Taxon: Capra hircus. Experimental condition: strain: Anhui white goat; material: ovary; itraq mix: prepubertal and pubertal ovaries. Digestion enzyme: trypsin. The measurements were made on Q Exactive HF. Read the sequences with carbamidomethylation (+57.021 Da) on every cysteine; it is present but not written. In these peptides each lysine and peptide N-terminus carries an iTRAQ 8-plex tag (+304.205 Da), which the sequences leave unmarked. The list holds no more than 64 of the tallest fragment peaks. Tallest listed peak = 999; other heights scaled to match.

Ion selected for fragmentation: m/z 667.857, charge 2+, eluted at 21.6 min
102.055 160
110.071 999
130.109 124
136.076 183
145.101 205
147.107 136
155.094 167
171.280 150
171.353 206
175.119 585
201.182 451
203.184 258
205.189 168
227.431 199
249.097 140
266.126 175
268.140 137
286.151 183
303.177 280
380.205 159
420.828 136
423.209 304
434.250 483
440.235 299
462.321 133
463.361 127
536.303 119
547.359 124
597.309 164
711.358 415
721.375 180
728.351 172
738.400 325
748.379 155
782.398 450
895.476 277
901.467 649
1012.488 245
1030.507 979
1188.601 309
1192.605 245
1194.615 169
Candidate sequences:
#1 EYNALHQR - 0.99
Mods: only the fixed ones
Theoretical neutral mass: 1333.7046 Da
Intensity explained: 53%
Neutral mass: 1333.699 Da
Order not fixed by the main ion series: none
Marked peaks:
102.055  imm(E)
110.071  imm(H)
136.076  imm(Y)
175.119  y1
266.126  int. HQ
286.151  y2-NH3
303.177  y2
423.209  y3-NH3
434.250  b1
440.235  y3
597.309  b2
711.358  b3
721.375  y6-NH3
738.400  y6
782.398  b4
895.476  b5
901.467  y7